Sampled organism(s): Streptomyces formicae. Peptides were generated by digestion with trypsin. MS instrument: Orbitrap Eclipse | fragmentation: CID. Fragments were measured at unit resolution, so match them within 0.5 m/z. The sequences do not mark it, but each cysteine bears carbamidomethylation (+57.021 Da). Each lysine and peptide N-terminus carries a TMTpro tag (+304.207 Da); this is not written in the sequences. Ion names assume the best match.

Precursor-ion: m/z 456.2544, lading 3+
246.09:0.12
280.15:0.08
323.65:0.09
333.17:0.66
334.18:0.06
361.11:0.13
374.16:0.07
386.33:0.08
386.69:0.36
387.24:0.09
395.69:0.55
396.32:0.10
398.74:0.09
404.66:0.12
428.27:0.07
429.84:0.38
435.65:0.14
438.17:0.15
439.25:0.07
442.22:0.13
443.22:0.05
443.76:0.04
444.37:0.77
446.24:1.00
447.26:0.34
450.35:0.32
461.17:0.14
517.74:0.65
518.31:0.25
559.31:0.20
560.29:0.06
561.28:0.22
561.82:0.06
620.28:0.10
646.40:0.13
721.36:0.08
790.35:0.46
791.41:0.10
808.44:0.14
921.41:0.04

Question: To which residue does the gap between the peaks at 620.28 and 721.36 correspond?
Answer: Gap 101.08: threonine (T), residue mass 101.05.

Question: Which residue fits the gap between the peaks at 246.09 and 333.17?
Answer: That is a gap of 87.08, so it matches serine (S) (residue mass 87.03).

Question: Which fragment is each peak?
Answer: 246.09 (y(2)); 280.15 (y(5)++); 323.65 (y(6)++); 333.17 (y(3)); 361.11 (b(4)++); 374.16 (y(7)++); 395.69 (b(5)-H2O++); 404.66 (b(5)++); 428.27 (y(4)-H2O); 429.84 (y(8)-H2O++); 446.24 (y(4)); 447.26 (y(4) isotope); 450.35 (precursor-H2O+++); 461.17 (b(6)++); 517.74 (b(7)++); 559.31 (y(5)); 560.29 (y(5) isotope); 561.28 (b(8)++); 620.28 (b(3)); 646.40 (y(6)); 721.36 (b(4)); 790.35 (b(5)-H2O); 791.41 (b(5)-H2O isotope); 808.44 (b(5)); 921.41 (b(6))

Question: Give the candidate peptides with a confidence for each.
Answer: ADETSLLSAR
Chance of being right: 99%
Other candidates: n/a

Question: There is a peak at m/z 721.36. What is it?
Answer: The peak at m/z 721.36 is the ion b(4), which here means the first 4 residues (ADET), charge 1+.

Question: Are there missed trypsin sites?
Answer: No.